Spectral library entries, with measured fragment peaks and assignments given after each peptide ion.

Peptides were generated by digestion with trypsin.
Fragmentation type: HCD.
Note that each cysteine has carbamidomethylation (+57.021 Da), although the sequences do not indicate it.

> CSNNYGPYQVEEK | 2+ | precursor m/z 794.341
147.1124 → 99 [y1]
157.0606 → 86
220.0746 → 166 [a2]
229.0940 → 45 [int(NN)]
230.0594 → 85 [b2-H2O]
233.1292 → 86 [int(PY-CO)]
240.1336 → 83
248.0697 → 183 [b2]
258.1451 → 186 [y2-H2O]
261.1256 → 38 [int(PY)]
276.1554 → 232 [y2]
331.2323 → 36
344.1023 → 104 [b3-H2O]
350.1199 → 191
362.1136 → 102 [b3]
387.1872 → 269 [y3-H2O]
389.1425 → 82
389.1833 → 151 [int(PYQ)]
389.2346 → 37
392.1605 → 44
405.1983 → 131 [y3]
407.1560 → 140
431.1353 → 132
442.1009 → 33
446.2038 → 98 [int(GPYQ)]
448.1584 → 49 [a4]
459.1284 → 241 [b4-NH3]
463.2061 → 158
476.1567 → 200 [b4]
488.2517 → 43 [int(PYQV)]
502.2294 → 41
504.2658 → 311 [y4]
512.2919 → 34
528.2476 → 35
533.2970 → 38
548.2946 → 47
576.2902 → 49
583.3380 → 40
594.2000 → 142
605.1682 → 50
611.2222 → 37 [a5]
614.3113 → 41 [y5-H2O]
622.1932 → 126 [b5-NH3]
632.3229 → 156 [y5]
639.2155 → 178 [b5]
662.1865 → 36
680.3602 → 136
681.2638 → 49
729.4344 → 538
763.3664 → 38
777.3781 → 51 [y6-H2O]
803.3597 → 39
892.4420 → 395 [y7]
931.4580 → 34 [y8-H2O]
932.4329 → 33 [y8-NH3]
949.4619 → 999 [y8]
1112.5198 → 263 [y9]
1166.4772 → 35
1226.5701 → 105 [y10]
1323.5710 → 45 [y11-NH3]
1324.5929 → 40
1340.6161 → 85 [y11]
1438.6345 → 34
1439.6039 → 47
Reliability: 99%

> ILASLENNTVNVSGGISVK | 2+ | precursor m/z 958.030
147.1124 → 184 [y1]
173.1285 → 61 [int(SL-CO)]
185.1284 → 226 [int(LA)]
199.1803 → 484 [a2]
201.1230 → 193 [int(SL)]
227.1751 → 660 [b2]
243.1330 → 62 [int(LE)]
246.1807 → 77 [y2]
254.1498 → 613 [int(LAS-H2O)]
272.1606 → 377 [int(LAS)]
288.1542 → 61
296.1963 → 64
298.2108 → 258 [b3]
333.2129 → 443 [y3]
339.2388 → 65
341.1820 → 169
342.1305 → 88
357.2491 → 167 [a4]
359.1947 → 78
367.2337 → 421 [b4-H2O]
385.2446 → 236 [b4]
402.2466 → 68
409.2815 → 149
470.1883 → 59
503.3193 → 140 [y5]
514.2910 → 61
560.3423 → 274 [y6]
613.3479 → 79
627.3688 → 58 [b6]
647.3724 → 999 [y7]
647.4747 → 70
677.3409 → 290
712.4146 → 165
713.3899 → 268
713.8566 → 62
714.3774 → 75
722.3686 → 297
746.4460 → 270 [y8]
776.4097 → 259
811.4840 → 151
812.4751 → 80
860.4828 → 737 [y9]
875.4774 → 458
974.5476 → 174
1038.6060 → 59
1060.6031 → 436 [y11]
1102.6146 → 184
1157.6176 → 85 [y12-NH3]
1174.6406 → 316 [y12]
1217.6371 → 83
1271.6587 → 73 [y13-NH3]
1288.6835 → 619 [y13]
1379.7299 → 753
1400.6960 → 251 [y14-NH3]
1417.7253 → 569 [y14]
1443.7212 → 772
1466.7526 → 186
1467.7783 → 140
1530.7865 → 387
1600.8184 → 77 [y16-NH3]
1617.8296 → 236 [y16]
1619.8433 → 65
1688.8969 → 194 [y17]
1689.8599 → 145
Reliability: 99%